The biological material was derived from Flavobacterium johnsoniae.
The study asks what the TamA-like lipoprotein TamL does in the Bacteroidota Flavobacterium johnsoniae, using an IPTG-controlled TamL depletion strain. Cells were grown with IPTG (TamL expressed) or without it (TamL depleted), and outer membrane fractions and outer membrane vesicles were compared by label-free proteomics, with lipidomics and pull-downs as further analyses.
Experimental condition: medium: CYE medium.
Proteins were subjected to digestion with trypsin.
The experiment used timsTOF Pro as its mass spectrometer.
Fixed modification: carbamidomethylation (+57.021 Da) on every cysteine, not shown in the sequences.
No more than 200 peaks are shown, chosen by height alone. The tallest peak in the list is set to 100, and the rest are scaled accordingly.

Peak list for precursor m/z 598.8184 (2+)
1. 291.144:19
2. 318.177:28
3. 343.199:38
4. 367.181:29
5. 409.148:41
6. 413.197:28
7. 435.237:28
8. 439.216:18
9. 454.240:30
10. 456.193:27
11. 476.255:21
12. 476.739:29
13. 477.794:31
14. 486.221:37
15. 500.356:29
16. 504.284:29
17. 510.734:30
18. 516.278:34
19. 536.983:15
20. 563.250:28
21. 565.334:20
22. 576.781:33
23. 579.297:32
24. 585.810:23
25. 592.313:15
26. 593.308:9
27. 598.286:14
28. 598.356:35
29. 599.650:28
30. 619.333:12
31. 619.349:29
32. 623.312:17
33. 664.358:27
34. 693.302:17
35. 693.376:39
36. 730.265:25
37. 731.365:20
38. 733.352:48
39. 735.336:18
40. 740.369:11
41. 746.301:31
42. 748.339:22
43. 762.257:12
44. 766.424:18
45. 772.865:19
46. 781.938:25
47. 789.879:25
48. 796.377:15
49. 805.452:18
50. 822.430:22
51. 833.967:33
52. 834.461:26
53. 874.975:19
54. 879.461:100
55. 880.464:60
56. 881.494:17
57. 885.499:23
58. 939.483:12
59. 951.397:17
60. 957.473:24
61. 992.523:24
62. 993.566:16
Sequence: FGLGGFTEALGK
Reliability: very likely
Modified residues: none
Chemical formula: C56H85N13O16
Monoisotopic mass: 1195.6237 Da
Precursor mass error: -1.2 ppm
Bonds covered: 4 of 11
Measured neutral mass: 1195.622 Da
Stretches of unproven order: F1-G2, G5-F6, T7-K12
Peak identities: {"879.461": "y9", "880.464": "y9 isotope", "516.278": "y11-H2O 2+", "579.297": "b6", "318.177": "b3", "992.523": "y10", "822.430": "y8"}